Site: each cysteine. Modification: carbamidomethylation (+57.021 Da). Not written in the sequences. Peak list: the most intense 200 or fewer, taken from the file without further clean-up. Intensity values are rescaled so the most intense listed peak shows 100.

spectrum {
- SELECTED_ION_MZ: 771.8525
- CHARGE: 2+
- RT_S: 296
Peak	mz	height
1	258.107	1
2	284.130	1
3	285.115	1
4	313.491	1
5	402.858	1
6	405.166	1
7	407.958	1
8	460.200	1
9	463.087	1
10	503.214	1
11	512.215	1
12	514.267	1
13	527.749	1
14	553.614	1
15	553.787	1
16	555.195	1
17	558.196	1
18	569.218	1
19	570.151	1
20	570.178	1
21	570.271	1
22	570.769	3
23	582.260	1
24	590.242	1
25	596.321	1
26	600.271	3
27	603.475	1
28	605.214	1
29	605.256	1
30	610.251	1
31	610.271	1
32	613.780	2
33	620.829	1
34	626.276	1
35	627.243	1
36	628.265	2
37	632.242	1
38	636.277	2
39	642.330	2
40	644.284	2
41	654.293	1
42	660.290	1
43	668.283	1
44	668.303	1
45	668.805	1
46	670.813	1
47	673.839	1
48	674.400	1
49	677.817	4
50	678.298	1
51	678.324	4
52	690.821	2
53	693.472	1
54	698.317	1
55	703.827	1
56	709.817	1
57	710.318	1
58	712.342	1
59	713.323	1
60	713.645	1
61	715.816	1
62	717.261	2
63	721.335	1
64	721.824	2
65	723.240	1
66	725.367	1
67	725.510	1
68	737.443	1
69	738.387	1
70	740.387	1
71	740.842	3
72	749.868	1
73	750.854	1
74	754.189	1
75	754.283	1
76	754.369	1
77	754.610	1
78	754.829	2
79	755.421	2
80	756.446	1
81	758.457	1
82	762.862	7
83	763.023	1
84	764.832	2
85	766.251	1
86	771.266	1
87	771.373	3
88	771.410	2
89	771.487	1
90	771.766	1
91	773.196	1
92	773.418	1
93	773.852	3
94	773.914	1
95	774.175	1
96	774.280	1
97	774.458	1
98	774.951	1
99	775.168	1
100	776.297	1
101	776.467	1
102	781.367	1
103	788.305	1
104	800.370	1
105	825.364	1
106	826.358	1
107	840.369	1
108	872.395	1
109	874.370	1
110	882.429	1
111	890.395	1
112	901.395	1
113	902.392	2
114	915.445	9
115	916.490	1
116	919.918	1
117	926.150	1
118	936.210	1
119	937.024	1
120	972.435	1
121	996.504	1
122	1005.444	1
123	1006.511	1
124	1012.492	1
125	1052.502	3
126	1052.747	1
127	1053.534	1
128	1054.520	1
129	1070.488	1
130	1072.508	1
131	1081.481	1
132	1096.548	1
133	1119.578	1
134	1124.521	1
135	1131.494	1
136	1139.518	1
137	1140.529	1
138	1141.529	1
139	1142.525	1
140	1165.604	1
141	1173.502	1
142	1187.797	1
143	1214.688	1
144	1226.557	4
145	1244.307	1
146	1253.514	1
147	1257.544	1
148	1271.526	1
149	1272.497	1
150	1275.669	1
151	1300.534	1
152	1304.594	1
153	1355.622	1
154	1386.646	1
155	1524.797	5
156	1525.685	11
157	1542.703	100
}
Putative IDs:
1) TSQSSHCLQNQPR (prob. 99%)
Calculated mass: 1541.7005 Da; Mass error: -6.5 ppm; Bond coverage: 10 of 12; Protein match: Disintegrin and metalloproteinase domain-containing protein 2 (Adam2, Q60718); Location: 370-382; Organism: Mus musculus; Specificity: one end was not made by the enzyme; Residues the ladder does not order: N10-Q11, P12-R13
Peak annotations:
y4 514.267
y5 642.330
y6 755.421
y7 915.445
y8 1052.502
y9 1139.518
y9^2 570.271
y10 1226.557
y10^2 613.780
y11^2 677.817
y12^2 721.335
b6 628.265
b7 788.305
b8 901.395
b11 1271.526
b11^2 636.277
y6-NH3 738.387
b6-H2O 610.251
b11-H2O 1253.514
a6 600.271
parent-H2O^2 762.862
parent 1542.703
y11^2 13C 678.324

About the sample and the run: In terms of species, the sample is from Mus musculus. The study asks how loss of LRRC23, a protein needed to stabilise the sperm axoneme, changes the sperm proteome. Whole sperm from Lrrc23 wild-type and knockout mice were compared by label-free proteomics, one run per genotype. Experimental condition: material: sperm; genotype: Lrrc23 knockout; extract: urea lysate, trypsin digest. Protease: trypsin. Instrument: timsTOF Pro.